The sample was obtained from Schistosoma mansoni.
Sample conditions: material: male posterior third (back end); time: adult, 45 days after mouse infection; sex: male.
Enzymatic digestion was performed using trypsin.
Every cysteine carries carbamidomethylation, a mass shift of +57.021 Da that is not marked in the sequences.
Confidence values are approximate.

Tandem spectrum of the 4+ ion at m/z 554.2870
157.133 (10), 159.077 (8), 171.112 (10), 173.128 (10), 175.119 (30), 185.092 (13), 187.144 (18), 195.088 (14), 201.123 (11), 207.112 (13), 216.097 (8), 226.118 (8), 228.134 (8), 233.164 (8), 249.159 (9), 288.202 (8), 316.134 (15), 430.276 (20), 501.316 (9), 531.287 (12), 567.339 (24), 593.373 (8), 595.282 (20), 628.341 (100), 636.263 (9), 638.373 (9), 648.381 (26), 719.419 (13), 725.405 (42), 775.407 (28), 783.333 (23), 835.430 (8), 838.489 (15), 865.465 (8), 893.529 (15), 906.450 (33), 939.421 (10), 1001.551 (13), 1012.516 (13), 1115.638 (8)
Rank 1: HGITADKIETM(+15.99)YLSAHAAIR (high)
Monoisotopic mass: 2213.1263 Da
Matched intensity: 29%
Bond coverage: 10 of 19
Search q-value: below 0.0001
Observed mass: 2213.119 Da
Order taken from the database: H1-G2, I3-D6, K7-M11
Fragment matches:
157.133 10 unassigned
159.077 8 unassigned
171.112 10 unassigned
173.128 10 unassigned
175.119 30 y1
185.092 13 unassigned
187.144 18 unassigned
195.088 14 b2
201.123 11 unassigned
207.112 13 unassigned
216.097 8 unassigned
226.118 8 unassigned
228.134 8 unassigned
233.164 8 unassigned
249.159 9 unassigned
288.202 8 y2
316.134 15 unassigned
430.276 20 y4
501.316 9 unassigned
531.287 12 unassigned
567.339 24 y5
593.373 8 unassigned
595.282 20 b6
628.341 100 unassigned
636.263 9 unassigned
638.373 9 y6
648.381 26 unassigned
719.419 13 unassigned
725.405 42 y7
775.407 28 unassigned
783.333 23 unassigned
835.430 8 unassigned
838.489 15 y8
865.465 8 unassigned
893.529 15 unassigned
906.450 33 unassigned
939.421 10 unassigned
1001.551 13 y9
1012.516 13 unassigned
1115.638 8 unassigned